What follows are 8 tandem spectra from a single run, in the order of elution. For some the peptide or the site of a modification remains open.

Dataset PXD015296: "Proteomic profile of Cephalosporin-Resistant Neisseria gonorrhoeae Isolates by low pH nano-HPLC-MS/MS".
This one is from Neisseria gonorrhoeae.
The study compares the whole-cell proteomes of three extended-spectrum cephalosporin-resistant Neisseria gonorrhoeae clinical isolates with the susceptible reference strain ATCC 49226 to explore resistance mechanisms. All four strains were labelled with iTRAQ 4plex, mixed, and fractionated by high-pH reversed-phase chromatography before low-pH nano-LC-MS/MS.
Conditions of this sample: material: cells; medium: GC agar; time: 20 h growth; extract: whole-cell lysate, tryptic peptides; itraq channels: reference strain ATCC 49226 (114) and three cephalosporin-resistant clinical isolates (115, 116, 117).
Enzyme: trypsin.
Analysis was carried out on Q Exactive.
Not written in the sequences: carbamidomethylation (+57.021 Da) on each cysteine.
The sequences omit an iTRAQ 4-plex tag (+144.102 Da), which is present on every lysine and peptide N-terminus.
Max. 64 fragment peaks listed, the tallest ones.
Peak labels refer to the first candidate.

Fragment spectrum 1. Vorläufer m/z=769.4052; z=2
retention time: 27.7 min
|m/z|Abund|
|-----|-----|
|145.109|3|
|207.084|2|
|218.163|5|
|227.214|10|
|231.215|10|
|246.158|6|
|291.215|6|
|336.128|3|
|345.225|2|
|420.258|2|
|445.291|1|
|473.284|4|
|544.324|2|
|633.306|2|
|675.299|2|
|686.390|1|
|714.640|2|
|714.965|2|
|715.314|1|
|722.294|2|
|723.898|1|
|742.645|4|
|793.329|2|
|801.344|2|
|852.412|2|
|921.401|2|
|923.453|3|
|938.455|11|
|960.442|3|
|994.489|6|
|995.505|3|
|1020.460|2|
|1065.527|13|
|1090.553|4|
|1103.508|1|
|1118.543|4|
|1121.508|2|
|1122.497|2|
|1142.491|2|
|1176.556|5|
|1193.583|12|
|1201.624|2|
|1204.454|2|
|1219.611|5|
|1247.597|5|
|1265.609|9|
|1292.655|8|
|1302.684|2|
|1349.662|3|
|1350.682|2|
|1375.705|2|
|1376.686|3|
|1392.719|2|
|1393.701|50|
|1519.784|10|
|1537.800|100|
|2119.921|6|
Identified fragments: none made
Candidates, best first: no reliable match
Measured neutral mass: 1536.796 Da

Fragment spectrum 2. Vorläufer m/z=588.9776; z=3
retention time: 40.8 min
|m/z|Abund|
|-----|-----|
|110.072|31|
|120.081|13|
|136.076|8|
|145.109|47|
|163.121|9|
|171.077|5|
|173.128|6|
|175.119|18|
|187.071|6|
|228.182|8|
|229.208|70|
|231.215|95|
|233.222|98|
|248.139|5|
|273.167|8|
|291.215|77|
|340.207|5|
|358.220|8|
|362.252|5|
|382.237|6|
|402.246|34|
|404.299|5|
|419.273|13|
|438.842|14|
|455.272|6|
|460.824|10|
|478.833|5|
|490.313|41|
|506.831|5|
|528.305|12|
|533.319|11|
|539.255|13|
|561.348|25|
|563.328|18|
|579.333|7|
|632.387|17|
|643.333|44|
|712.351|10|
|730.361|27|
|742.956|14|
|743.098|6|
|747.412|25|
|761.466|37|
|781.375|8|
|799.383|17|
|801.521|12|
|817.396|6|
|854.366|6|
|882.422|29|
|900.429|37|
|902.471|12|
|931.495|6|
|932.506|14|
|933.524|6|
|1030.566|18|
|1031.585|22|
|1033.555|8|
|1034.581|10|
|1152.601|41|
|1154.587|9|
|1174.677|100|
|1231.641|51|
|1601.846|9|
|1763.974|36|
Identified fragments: 291.215 [y1+]; 145.109 [tag ion]; 643.333 [b4+]; 490.313 [y3+]; 900.429 [b7-H2O+]; 402.246 [y2-NH3+]; 110.072 [imm H]; 730.361 [b5+]; 561.348 [y4+]; 747.412 [y6+]; 632.387 [y5+]; 799.383 [b6-H2O+]; 120.081 [imm F]; 419.273 [y2+]; 528.305 [b3+]; 712.351 [b5-H2O+]; 817.396 [b6+]
Candidates, best first:
* HVFDSSTVDAAAQK isolated at M+1, near certain
Measured neutral mass: 1763.911 Da (M+1 peak)

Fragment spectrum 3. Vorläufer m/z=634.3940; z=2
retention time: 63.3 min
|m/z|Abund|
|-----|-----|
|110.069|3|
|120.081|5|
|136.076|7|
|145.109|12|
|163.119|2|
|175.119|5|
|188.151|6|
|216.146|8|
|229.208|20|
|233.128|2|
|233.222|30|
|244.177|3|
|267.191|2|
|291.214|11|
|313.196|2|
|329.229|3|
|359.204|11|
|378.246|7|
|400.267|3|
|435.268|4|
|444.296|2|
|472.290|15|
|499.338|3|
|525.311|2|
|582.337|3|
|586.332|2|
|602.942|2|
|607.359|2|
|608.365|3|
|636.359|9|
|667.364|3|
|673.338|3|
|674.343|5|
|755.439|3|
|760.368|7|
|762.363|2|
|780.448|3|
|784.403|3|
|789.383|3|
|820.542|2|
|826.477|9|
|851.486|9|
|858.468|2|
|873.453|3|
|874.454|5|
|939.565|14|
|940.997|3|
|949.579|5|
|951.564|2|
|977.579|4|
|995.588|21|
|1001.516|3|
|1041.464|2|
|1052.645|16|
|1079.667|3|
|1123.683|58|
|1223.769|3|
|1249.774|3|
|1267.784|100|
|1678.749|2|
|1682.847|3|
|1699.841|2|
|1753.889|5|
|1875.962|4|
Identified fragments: 1267.784 [prec+]; 1052.645 [y8+]; 939.565 [y7+]; 145.109 [tag ion]; 291.214 [y1+]; 826.477 [y6+]; 216.146 [b1+]; 188.151 [a1+]; 949.579 [a8+]; 977.579 [b8+]; 329.229 [b2+]; 755.439 [y5+]
Candidates, best first:
* AILATIVEK and a sodium ion in place of a proton (+21.982 Da), position not fixed by the fragments, toss-up
Measured neutral mass: 1266.773 Da

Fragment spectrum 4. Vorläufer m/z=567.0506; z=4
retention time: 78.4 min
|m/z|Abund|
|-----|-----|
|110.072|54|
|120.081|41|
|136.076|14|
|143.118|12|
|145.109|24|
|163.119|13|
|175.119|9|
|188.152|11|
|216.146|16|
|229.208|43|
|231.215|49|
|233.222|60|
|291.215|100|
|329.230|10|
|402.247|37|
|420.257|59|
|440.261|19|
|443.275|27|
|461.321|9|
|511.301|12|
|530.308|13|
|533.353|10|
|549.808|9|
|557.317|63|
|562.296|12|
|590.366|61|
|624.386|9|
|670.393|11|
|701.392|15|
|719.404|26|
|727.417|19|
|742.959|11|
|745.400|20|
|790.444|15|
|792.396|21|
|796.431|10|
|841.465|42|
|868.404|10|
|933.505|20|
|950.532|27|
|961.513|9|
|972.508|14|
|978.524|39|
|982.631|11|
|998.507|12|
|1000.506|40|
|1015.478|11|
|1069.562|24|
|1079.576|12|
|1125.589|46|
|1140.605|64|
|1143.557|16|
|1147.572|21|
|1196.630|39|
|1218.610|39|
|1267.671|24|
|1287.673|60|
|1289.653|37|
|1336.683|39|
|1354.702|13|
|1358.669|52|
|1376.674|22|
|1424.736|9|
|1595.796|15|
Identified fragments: none made
Candidates, best first: none found
Measured neutral mass: 2264.173 Da

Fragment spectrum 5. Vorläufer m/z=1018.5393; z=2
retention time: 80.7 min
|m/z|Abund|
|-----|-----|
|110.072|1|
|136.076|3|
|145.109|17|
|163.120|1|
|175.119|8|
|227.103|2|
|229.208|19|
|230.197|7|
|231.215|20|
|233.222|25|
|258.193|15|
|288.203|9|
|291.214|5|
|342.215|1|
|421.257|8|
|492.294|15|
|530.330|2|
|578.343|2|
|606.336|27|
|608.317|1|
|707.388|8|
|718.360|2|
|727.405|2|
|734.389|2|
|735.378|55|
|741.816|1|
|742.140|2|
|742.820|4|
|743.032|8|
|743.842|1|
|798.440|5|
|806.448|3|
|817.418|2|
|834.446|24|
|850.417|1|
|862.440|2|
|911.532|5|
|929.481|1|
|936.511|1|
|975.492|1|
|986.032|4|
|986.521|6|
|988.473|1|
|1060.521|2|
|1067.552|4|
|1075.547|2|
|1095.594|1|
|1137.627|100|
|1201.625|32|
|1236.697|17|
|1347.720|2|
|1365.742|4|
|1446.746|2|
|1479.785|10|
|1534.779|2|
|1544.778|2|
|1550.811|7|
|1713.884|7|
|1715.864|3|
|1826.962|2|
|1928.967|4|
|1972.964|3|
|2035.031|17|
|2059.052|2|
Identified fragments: 1137.627 [y11-CH4SO+]; 735.378 [b5+]; 1201.625 [y11+]; 606.336 [b4+]; 834.446 [b6+]; 1236.697 [y12-CH4SO+]; 145.109 [tag ion]; 492.294 [b3+]; 258.193 [b1+]; 1479.785 [y14-CH4SO+]; 288.203 [y2+]; 421.257 [b2+]; 707.388 [a5+]; 175.119 [y1+]; 1713.884 [y16-CH4SO+]; 230.197 [a1+]; 1550.811 [y15-CH4SO+]; 911.532 [y9-CH4SO+]; 986.032 [prec-CH4SO++]; 1365.742 [y13-CH4SO+]; 806.448 [a6+]; 136.076 [imm Y]; 862.440 [y8+]; 727.405 [y7-CH4SO+]; 817.418 [b6-NH3+]; 734.389 [y6+]; 578.343 [a4+]; 530.330 [y4+]
Candidates, best first:
* LYANEVPEIAGGM(ox)LEIR isolated at M+1, near certain
Measured neutral mass: 2035.064 Da (M+1 peak)

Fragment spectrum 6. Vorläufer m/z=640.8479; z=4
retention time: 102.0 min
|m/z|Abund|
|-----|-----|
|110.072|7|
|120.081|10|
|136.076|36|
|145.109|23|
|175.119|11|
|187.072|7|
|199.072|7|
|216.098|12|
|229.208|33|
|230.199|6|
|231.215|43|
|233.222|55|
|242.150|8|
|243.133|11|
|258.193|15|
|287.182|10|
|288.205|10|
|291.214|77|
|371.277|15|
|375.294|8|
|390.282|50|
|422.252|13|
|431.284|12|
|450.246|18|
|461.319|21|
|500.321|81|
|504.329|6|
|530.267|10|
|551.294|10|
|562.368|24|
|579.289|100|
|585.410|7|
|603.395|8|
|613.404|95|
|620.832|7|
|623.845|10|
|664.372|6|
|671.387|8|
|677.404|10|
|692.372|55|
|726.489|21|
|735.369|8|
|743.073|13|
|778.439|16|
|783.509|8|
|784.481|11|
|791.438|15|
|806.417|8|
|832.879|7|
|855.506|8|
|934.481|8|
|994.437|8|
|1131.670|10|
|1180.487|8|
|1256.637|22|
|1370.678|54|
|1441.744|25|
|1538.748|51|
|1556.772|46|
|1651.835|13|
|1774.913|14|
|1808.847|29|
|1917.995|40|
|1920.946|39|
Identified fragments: 579.289 [b4+]; 291.214 [y1+]; 692.372 [b5+]; 1370.678 [b11+]; 1538.748 [b13-H2O+]; 390.282 [y2+]; 1556.772 [b13+]; 136.076 [imm Y]; 1441.744 [y12+]; 562.368 [y4+]; 145.109 [tag ion]; 1256.637 [b10+]; 461.319 [y3+]; 450.246 [b3+]; 778.439 [y6+]; 791.438 [b6+]; 1651.835 [b14-H2O+]; 422.252 [a3+]; 216.098 [internal SQ]; 243.133 [internal EI]; 551.294 [a4+]; 677.404 [y5+]; 287.182 [b2+]; 242.150 [internal QL]
Candidates, best first:
* AAYEIVSQLDNVSILTDTAVK + a sodium ion in place of a proton (+21.982 Da) (site open), very likely
Measured neutral mass: 2559.362 Da

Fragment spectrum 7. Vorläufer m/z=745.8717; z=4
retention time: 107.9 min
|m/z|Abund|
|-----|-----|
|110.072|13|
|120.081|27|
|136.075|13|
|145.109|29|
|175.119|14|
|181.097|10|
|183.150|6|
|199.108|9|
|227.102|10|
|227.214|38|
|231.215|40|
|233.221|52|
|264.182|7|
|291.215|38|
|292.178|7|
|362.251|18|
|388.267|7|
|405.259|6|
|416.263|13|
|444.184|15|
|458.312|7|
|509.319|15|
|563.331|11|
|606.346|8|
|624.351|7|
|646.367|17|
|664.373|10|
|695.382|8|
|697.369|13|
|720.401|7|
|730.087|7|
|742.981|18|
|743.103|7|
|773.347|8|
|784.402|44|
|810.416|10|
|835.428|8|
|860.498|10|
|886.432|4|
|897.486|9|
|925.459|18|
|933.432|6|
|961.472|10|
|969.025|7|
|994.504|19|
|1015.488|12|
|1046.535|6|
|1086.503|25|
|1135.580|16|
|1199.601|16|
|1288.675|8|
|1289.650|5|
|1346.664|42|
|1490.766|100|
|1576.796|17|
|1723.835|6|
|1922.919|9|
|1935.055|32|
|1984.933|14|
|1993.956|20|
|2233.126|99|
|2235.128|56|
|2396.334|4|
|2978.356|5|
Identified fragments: 784.402 [y7+]; 145.109 [tag ion]; 120.081 [imm F]; 1576.796 [b12+]; 175.119 [y1+]; 110.072 [imm H]; 697.369 [y6+]; 897.486 [y8+]; 835.428 [b6+]; 720.401 [b5+]; 458.312 [b3+]; 1723.835 [b13+]
Candidates, best first:
* ISLFDDEIDRLDM(ox)FDPLSGSLHQR isolated at M+1, very likely
Measured neutral mass: 2979.458 Da (M+1 peak)

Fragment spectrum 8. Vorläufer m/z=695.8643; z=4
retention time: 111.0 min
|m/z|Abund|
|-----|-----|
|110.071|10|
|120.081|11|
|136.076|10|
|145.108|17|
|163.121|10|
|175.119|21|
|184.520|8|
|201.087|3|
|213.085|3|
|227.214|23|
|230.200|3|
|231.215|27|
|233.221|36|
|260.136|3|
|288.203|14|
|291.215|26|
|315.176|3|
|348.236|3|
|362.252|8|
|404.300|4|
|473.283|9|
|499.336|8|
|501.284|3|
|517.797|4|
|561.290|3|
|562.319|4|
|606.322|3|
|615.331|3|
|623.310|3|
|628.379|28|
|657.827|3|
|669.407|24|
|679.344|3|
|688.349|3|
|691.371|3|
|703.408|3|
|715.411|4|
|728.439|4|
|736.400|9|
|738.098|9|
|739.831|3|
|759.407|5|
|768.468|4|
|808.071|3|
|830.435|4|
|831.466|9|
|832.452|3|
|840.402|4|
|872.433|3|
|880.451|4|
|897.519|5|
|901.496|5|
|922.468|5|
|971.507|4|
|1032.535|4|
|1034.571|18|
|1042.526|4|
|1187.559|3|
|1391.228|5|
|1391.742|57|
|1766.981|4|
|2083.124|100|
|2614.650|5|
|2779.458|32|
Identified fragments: 2779.458 [prec+]; 628.379 [b4+]; 669.407 [y6+]; 175.119 [y1+]; 1034.571 [y9+]; 145.108 [tag ion]; 288.203 [y2+]; 110.071 [imm H]; 499.336 [b3+]; 897.519 [y8+]; 759.407 [b5+]; 901.496 [b7+]; 768.468 [y7+]; 517.797 [y9++]; 230.200 [a1+]; 691.371 [prec-NH3++++]
Candidates, best first:
* ILQEMAAAETEMLAVHEVPQGVLR isolated at M+1, very likely
Measured neutral mass: 2779.428 Da (M+1 peak)